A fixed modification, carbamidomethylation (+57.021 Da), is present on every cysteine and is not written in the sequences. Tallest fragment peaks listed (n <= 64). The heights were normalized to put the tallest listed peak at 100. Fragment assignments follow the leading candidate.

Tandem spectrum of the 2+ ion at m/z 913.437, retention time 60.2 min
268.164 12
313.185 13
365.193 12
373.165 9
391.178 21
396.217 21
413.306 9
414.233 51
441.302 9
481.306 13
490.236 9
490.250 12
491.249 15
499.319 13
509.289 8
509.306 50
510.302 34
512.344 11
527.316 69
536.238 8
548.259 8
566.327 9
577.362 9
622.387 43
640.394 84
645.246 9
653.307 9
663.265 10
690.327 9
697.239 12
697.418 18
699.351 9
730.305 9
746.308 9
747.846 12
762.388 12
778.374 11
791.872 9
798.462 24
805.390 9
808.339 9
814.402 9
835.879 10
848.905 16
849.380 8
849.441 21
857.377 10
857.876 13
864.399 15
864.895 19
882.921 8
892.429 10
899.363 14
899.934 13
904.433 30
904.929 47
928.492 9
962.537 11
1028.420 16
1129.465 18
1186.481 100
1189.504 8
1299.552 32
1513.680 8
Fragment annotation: y(3) +EDK (391.178), y(4) +V (490.250), y(5) +Y (653.307), y(7) +MD (899.363), y(8) +E (1028.420), y(9) +T (1129.465), y(10) +G (1186.481), y(11) +L (1299.552), y(13) +TL (1513.680), b(3) +AQL (313.185), b(4) +T (414.233), b(5) +L (527.316), b(6) +L (640.394), b(7) +G (697.418), b(8) +T (798.462), y(3)-H2O (373.165), y(14)-NH3++ (805.390), b(4)-H2O (396.217), b(5)-H2O (509.306), b(6)-H2O (622.387), a(5) (499.319), p-H2O++ (904.433), p-NH3++ (904.929), int LTLL (441.302)
Putative peptide: AQLTLLGTEMDYVEDK (prob. 99%)
Chemical formula: C79H128N18O29S | Monoisotopic mass: 1824.8815 Da | Explained intensity: 61% | Neutral mass: 1824.859 Da | Stretches of unproven order: A1-L3, M10-D11, E14-K16

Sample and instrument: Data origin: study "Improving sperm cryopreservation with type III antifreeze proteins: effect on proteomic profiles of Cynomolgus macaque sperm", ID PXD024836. Experimental condition: organism: Macaca fascicularis; material: sperm. Proteolysis was carried out with trypsin. The experiment used timsTOF Pro as its mass spectrometer.